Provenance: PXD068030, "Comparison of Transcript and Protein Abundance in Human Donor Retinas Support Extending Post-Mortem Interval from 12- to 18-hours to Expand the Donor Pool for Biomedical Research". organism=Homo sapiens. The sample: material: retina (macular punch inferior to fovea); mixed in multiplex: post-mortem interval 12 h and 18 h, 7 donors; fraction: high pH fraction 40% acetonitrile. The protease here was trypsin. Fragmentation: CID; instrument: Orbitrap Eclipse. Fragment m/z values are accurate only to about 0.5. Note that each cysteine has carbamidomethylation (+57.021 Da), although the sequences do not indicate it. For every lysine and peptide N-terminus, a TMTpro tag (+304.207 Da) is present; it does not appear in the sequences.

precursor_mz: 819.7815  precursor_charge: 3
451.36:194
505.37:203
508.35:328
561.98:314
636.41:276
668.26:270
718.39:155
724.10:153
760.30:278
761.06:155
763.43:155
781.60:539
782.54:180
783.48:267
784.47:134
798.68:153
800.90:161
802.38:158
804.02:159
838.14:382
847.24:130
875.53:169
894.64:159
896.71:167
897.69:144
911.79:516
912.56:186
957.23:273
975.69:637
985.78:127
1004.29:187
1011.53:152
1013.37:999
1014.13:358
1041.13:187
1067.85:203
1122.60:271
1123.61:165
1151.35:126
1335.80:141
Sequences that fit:
- CPHYFLPNLDLFQGK: 99%
Mods: only the fixed ones
Elemental formula: C103[13C]14H175N23[15N]4O28S
Precursor mass error: +2.2 ppm
Intensity explained: 55%
Bonds covered: 9 of 14
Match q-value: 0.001
Neutral mass: 2456.323 Da
Peak labels: {"451.36": "y1", "505.37": "b5(2+)", "508.35": "y2", "561.98": "b6(2+)", "636.41": "y3", "668.26": "y9(2+)", "724.10": "b9(2+)", "781.60": "b10(2+)", "783.48": "y4", "784.47": "y4 isotope", "798.68": "y11(2+)", "838.14": "b11(2+)", "896.71": "y5", "911.79": "b12(2+)", "975.69": "b13(2+)", "1004.29": "b14(2+)", "1011.53": "y6", "1122.60": "b6", "1123.61": "b6 isotope", "1335.80": "y9"}